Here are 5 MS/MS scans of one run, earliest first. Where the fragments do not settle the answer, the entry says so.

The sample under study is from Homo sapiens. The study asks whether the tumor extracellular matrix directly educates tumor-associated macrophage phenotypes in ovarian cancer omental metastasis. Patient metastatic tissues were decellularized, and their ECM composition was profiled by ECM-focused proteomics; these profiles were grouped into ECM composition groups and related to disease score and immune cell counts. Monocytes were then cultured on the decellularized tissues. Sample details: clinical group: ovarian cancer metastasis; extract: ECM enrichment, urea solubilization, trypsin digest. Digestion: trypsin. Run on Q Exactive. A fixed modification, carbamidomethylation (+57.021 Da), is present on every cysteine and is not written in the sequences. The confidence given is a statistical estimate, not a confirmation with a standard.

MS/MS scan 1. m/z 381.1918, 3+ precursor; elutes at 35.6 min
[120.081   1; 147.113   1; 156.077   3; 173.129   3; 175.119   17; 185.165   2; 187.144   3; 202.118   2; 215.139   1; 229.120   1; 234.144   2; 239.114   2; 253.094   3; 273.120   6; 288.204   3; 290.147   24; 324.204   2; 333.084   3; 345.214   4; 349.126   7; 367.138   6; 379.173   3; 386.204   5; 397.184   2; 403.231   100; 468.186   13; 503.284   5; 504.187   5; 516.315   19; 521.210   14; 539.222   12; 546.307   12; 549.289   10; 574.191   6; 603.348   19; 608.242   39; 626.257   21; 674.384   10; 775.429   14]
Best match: N(deam)NHTASILDR
Confidence: fairly confident, 90%
Alternatives: NN(deam)HTASILDR - doubtful, 10%
Theoretical neutral mass: 1140.5524 Da
Species: Homo sapiens
Peak identities (first sequence): {"175.119": "y1", "202.118": "y3 2+", "229.120": "internal-LD", "239.114": "internal-HT", "273.120": "y2-NH3", "290.147": "y2", "349.126": "b3-H2O", "367.138": "b3", "386.204": "y3-NH3", "397.184": "internal-HTAS", "403.231": "y3", "468.186": "b4", "516.315": "y4", "521.210": "b5-H2O", "539.222": "b5", "603.348": "y5", "608.242": "b6-H2O", "626.257": "b6", "674.384": "y6", "775.429": "y7"}

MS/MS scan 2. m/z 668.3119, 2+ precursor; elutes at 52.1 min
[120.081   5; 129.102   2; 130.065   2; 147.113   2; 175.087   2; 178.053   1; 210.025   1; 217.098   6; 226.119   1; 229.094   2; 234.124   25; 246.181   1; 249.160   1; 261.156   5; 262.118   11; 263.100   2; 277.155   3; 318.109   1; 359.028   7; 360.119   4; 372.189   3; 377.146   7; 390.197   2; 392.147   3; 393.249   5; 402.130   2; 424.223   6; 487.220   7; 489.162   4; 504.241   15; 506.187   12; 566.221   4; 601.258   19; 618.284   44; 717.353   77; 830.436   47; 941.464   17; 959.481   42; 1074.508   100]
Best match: NFDEIVNNENK
Confidence: confident, 99%
Alternatives: none
Theoretical neutral mass: 1334.6103 Da
Species: Homo sapiens
Peak identities: {"120.081": "immonium F", "129.102": "y1-H2O", "147.113": "y1", "229.094": "internal-NN", "234.124": "a2", "261.156": "y2", "262.118": "b2", "360.119": "b3-NH3", "372.189": "y3-H2O", "377.146": "b3", "390.197": "y3", "392.147": "internal-FDE", "487.220": "y4-NH3", "489.162": "b4-NH3", "504.241": "y4", "506.187": "b4", "601.258": "b5-H2O", "618.284": "y5", "717.353": "y6", "830.436": "y7", "941.464": "y8-H2O", "959.481": "y8", "1074.508": "y9"}

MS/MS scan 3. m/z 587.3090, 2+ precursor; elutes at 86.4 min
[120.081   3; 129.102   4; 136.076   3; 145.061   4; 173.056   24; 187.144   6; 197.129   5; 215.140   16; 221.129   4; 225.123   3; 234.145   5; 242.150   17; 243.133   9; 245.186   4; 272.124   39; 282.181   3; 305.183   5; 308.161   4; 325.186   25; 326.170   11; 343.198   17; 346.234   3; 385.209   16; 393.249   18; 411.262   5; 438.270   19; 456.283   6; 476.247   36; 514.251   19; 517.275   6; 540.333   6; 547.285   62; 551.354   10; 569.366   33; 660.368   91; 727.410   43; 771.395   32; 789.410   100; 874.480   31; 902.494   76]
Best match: (carb)-LDIEDREIK
Confidence: doubtful, 25%
Alternatives: none
Peak identities: {"129.102": "a1", "215.140": "internal-IE-CO", "225.123": "internal-IE-H2O", "243.133": "internal-IE", "272.124": "b2", "385.209": "b3", "514.251": "b4", "660.368": "y5", "771.395": "y6-H2O", "789.410": "y6", "902.494": "y7"}

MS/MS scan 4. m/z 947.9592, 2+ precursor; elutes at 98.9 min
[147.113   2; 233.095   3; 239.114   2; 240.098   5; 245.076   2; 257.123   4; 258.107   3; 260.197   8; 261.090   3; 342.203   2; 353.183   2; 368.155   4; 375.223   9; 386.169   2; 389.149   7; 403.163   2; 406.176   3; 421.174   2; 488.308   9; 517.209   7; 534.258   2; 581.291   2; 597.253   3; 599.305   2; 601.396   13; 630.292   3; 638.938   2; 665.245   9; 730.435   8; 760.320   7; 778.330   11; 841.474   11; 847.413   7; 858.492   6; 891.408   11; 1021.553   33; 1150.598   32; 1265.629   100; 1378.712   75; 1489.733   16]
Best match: MQ(deam)QQLDEYQELLDIK
Confidence: confident, 98%
Alternatives: none
Theoretical neutral mass: 1893.9030 Da
Species: Homo sapiens
Peak identities: {"147.113": "y1", "233.095": "a2", "245.076": "internal-DE", "257.123": "internal-QQ", "258.107": "internal-Q(deam)Q", "260.197": "y2", "261.090": "b2", "342.203": "internal-LLD", "375.223": "y3", "386.169": "internal-Q(deam)QQ", "389.149": "b3", "403.163": "internal-EYQ-H2O", "421.174": "internal-EYQ", "488.308": "y4", "517.209": "b4", "534.258": "internal-YQEL", "601.396": "y5", "630.292": "b5", "730.435": "y6", "841.474": "y7-NH3", "858.492": "y7", "1021.553": "y8", "1150.598": "y9", "1265.629": "y10", "1378.712": "y11", "1489.733": "y12-NH3"}

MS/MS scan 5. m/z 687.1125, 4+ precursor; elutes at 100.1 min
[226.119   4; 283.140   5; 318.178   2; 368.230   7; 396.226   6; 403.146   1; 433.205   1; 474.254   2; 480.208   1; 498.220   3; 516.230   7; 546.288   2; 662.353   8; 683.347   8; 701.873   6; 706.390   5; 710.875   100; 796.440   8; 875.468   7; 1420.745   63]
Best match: IADTN(deam)ITSIPQGLPPSLTELHLDGNK
Confidence: fairly confident, 90%
Alternatives: none
Theoretical neutral mass: 2744.4232 Da
Species: Homo sapiens
Peak identities: {"226.119": "internal-PQ", "283.140": "internal-PQG", "318.178": "y3", "396.226": "internal-IPQG", "403.146": "internal-ADTN(deam)", "433.205": "y4", "474.254": "y13 3+", "498.220": "b5-H2O", "516.230": "b5", "546.288": "y5", "662.353": "y12 2+", "683.347": "y6", "701.873": "y13-H2O 2+", "710.875": "y13 2+", "796.440": "y7", "1420.745": "y13"}